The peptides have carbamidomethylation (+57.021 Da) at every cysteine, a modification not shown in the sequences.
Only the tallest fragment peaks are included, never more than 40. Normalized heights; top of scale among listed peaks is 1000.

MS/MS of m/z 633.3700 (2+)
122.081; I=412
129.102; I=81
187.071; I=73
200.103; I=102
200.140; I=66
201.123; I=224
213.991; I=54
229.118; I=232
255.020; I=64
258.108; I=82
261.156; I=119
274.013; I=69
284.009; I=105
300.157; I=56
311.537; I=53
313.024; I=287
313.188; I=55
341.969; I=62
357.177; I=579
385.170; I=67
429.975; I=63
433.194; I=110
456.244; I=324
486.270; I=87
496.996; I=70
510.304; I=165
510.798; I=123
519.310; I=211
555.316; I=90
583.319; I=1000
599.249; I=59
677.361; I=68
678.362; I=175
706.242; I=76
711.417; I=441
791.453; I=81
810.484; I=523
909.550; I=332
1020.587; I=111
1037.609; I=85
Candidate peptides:
1) VEQVVKPPQNK, probability 90%
Formula: C56H96N16O17 | Matched intensity: 66% | Bond coverage: 7 of 10 | From protein: Amphiregulin (AREG, P15514) | Protein's organism: Homo sapiens | Neutral mass: 1264.725 Da
What each peak is:
122.081; I=412 "unknown"
129.102; I=81 "y1-H2O"
187.071; I=73 "unknown"
200.103; I=102 "unknown"
200.140; I=66 "unknown"
201.123; I=224 "a2"
213.991; I=54 "unknown"
229.118; I=232 "b2"
255.020; I=64 "unknown"
258.108; I=82 "internal EQ"
261.156; I=119 "y2"
274.013; I=69 "unknown"
284.009; I=105 "unknown"
300.157; I=56 "unknown"
311.537; I=53 "unknown"
313.024; I=287 "unknown"
313.188; I=55 "unknown"
341.969; I=62 "unknown"
357.177; I=579 "b3"
385.170; I=67 "unknown"
429.975; I=63 "unknown"
433.194; I=110 "unknown"
456.244; I=324 "b4"
486.270; I=87 "y4"
496.996; I=70 "unknown"
510.304; I=165 "unknown"
510.798; I=123 "y9-NH3^2"
519.310; I=211 "y9^2"
555.316; I=90 "b5"
583.319; I=1000 "y5"
599.249; I=59 "unknown"
677.361; I=68 "unknown"
678.362; I=175 "unknown"
706.242; I=76 "unknown"
711.417; I=441 "y6"
791.453; I=81 "unknown"
810.484; I=523 "y7"
909.550; I=332 "y8"
1020.587; I=111 "y9-NH3"
1037.609; I=85 "y9"

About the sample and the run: The specimen is from Homo sapiens. Proteolysis: trypsin. Spectra were acquired by HCD fragmentation.